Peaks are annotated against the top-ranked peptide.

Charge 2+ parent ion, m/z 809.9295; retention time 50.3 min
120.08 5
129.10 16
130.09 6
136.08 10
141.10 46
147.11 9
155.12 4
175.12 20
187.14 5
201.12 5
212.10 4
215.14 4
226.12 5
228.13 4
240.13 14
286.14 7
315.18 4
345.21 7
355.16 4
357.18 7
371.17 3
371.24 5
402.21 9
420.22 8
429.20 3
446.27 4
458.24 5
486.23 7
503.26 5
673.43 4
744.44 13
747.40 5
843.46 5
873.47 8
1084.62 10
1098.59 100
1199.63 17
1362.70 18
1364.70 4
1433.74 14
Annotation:
mz,ion
136.08,Imm-Y
175.12,y1
201.12,int(TV)
226.12,int(PQ)
240.13,b2-NH3
355.16,int(PQE)
402.21,b3-H2O
420.22,b3
446.27,y4
486.23,b8-H2O(2+)
503.26,b4-H2O
744.44,y7
873.47,y8
1098.59,y10
1199.63,y11
1362.70,y12
1433.74,y13
Top hit: (+57.02)-KAYTPQENALATVR
P(correct): 0.85
Lower-ranked matches: none close
Calculated monoisotopic mass: 1617.8475 Da; Bond coverage: 8 of 13; Protein: Fructose-bisphosphate aldolase (P53442)

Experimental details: Species sampled: Schistosoma mansoni. Sample details: material: male posterior third (back end); time: adult, 45 days after mouse infection; sex: male. The proteins had been digested by trypsin.